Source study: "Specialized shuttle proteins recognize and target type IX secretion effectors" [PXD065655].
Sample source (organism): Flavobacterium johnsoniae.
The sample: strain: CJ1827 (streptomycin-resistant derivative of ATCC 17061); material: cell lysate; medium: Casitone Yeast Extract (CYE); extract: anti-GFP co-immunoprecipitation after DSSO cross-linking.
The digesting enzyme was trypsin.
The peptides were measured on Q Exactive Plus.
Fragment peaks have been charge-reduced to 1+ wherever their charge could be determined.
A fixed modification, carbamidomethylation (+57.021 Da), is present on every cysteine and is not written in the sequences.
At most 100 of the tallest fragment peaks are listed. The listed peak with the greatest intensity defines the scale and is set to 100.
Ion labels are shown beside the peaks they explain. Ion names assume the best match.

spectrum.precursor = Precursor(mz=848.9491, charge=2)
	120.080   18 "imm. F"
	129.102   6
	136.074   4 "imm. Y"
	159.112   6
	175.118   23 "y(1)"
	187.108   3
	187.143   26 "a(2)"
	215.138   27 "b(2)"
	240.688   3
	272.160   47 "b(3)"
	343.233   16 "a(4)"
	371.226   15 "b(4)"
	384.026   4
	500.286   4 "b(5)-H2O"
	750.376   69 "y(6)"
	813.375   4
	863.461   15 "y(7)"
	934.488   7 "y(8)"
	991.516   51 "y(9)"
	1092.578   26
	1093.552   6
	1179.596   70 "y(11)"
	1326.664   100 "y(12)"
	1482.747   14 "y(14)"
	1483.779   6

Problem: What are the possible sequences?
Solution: TLGVFSTGALPYSIDR
Confidence: 99%

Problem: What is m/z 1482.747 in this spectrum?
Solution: m/z 1482.747: y(14), the last 14 residues (GVFSTGALPYSIDR), charge 1+.

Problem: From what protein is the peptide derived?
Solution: Alkaline phosphatase (SAMN05444388_104403, A0A1M5N3B6), residues 226 to 241.

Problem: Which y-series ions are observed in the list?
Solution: y1, y6, y7, y8, y9, y11, y12 and y14.